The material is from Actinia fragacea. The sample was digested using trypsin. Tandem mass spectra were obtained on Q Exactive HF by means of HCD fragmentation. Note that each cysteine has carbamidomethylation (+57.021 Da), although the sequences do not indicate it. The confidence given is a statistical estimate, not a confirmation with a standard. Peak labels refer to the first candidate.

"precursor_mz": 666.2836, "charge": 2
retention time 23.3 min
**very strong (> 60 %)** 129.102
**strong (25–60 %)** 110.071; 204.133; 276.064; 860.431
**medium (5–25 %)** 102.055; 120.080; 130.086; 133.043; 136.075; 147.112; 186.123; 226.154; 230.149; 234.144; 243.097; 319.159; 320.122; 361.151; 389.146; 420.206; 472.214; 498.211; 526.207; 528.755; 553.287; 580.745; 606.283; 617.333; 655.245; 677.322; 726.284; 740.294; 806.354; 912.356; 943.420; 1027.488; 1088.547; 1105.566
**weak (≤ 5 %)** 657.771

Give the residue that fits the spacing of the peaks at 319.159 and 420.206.
Spacing 101.047 -> threonine (T), residue mass 101.048.

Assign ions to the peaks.
- 102.055: imm(E)
- 110.071: imm(H)
- 129.102: y1-H2O
- 130.086: y1-NH3
- 133.043: a1
- 147.112: y1
- 186.123: y2-H2O
- 204.133: y2
- 276.064: b2
- 319.159: y3
- 361.151: a3
- 389.146: b3
- 420.206: y4
- 472.214: y8++
- 498.211: a4
- 526.207: b4
- 528.755: y9++
- 606.283: y5
- 655.245: b5
- 657.771: parent-NH3++
- 677.322: y6
- 726.284: b6
- 806.354: y7
- 912.356: b7
- 943.420: y8

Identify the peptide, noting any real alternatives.
CDIHEAWTDGK
Certainty: high, 99%
Lower-ranked matches: none found

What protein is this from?
Alpha-actinin-1-like (LOC116297027, A0A6P8HXB0, Actinia tenebrosa), residues 398 to 408.

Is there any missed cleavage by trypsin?
Count: 0.